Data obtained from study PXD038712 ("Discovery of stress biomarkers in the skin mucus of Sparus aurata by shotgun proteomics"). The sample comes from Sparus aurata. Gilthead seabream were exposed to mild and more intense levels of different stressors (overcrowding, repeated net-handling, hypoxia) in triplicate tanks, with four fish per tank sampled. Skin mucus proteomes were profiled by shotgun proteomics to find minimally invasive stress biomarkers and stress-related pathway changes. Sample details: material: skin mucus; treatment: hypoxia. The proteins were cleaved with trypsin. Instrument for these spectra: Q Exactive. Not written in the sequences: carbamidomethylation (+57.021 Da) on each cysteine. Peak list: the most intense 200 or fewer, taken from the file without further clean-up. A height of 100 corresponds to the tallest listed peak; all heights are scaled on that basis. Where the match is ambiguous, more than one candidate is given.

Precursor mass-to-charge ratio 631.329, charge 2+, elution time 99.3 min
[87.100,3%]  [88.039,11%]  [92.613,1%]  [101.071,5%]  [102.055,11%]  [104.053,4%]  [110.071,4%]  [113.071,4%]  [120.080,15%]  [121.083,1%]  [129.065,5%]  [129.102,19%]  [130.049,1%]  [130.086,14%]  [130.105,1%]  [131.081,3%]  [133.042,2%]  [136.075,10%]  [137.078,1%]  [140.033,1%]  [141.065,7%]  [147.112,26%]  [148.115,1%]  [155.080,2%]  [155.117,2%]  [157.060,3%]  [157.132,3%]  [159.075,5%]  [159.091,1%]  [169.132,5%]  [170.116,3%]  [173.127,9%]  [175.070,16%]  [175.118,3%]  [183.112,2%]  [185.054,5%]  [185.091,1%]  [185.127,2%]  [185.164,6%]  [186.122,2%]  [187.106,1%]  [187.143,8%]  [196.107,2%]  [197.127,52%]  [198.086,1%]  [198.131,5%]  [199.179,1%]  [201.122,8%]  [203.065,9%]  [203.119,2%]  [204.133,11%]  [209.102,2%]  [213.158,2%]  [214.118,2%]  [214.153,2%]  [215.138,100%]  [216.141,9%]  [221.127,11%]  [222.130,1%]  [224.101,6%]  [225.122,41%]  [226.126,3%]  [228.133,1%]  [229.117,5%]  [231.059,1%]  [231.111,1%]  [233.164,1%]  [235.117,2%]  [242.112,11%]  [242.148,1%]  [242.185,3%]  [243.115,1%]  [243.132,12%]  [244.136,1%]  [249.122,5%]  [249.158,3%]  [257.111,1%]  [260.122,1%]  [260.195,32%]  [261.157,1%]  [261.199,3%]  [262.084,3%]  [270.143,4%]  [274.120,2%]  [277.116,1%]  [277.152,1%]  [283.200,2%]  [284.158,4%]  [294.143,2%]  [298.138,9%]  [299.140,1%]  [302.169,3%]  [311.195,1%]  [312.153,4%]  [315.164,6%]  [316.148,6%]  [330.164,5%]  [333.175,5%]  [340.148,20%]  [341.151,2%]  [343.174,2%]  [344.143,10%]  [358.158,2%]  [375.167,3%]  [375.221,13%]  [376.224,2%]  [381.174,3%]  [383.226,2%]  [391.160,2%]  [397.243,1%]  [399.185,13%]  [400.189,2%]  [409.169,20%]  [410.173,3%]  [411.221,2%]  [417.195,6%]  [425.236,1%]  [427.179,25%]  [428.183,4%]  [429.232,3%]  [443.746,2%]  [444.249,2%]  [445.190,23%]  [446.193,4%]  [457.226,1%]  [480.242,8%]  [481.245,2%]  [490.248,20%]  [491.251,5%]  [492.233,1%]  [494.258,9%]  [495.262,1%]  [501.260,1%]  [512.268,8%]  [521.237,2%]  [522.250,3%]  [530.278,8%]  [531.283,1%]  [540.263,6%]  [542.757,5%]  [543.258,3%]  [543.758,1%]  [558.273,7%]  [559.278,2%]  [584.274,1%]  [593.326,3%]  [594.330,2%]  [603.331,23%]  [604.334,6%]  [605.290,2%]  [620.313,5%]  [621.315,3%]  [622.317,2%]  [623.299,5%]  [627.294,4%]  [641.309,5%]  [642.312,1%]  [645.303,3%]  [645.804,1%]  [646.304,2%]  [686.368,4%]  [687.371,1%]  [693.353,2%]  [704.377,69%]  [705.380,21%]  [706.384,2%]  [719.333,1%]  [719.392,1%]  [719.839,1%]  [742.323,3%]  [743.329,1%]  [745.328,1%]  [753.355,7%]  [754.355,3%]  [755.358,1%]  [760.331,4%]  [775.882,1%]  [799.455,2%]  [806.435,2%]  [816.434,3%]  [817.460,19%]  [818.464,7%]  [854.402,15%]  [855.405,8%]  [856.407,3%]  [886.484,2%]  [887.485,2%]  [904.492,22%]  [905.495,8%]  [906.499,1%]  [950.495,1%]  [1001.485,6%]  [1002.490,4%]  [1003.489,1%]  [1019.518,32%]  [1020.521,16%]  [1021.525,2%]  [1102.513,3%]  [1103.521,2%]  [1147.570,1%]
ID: ELDSLTLDDIK
Conf.: very high
Formula: C54H92N12O22 | Theoretical neutral mass: 1260.6449 Da | Intensity explained: 62% | Bond coverage: 9 of 10 | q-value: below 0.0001 | From protein: 26S proteasome non-ATPase regulatory subunit 3 (PSMD3, A0A671WHM3) | Protein's organism: Sparus aurata | Neutral mass: 1260.643 Da | Stretches of unproven order: E1-L2
Explained peaks:
215.138	a2
704.377	y6
225.122	b2-18
1019.518	y9
260.195	y2
147.112	y1
427.179	b4-18
603.331	y5
445.190	b4
904.492	y8
705.380	y6 isotope
490.248	y4
340.148	b3-18
817.460	y7
129.102	y1-18
175.070	internal DS-28
1020.521	y9 isotope
130.086	y1-17
375.221	y3
243.132	b2
102.055	a1
88.039	immonium D
344.143	internal LDD
203.065	internal DS
298.138	internal LDS-18
173.127	internal SL-28
216.141	a2 isotope
905.495	y8 isotope
530.278	a5
201.122	internal SL
818.464	y7 isotope
558.273	b5
540.263	b5-18
604.334	y5 isotope
417.195	a4
316.148	internal LDS
641.309	b6-18
229.117	internal LD
185.054	internal DS-18
330.164	a3
491.251	y4 isotope
428.183	b4-18 isotope
446.193	b4 isotope
686.368	y6-18
302.169	y5^2
261.199	y2 isotope
226.126	b2-18 isotope
429.232	internal LDSL
242.185	y2-18
358.158	b3
1021.525	y9 2nd isotope
183.112	internal SL-18
886.484	y8-18
559.278	b5 isotope
706.384	y6 2nd isotope
341.151	b3-18 isotope
799.455	y7-18
443.746	y8-18^2
887.485	y8-18 isotope
376.224	y3 isotope
531.283	a5 isotope
687.371	y6-18 isotope
457.226	internal LDDI
148.115	y1 isotope
244.136	b2 isotope
642.312	b6-18 isotope
906.499	y8 2nd isotope
299.140	internal LDS-18 isotope
130.105	y1-18 isotope
231.059	internal DD
501.260	y9-18^2
Probable second peptide in the scan: GTTFTCLFEGK, charge 2, m/z 630.80; its peaks: b2 159.075, y2 204.133, b3 260.122, y3 333.175, y4 480.242, y5 593.326, y6 753.355, y7 854.402, y9 1102.513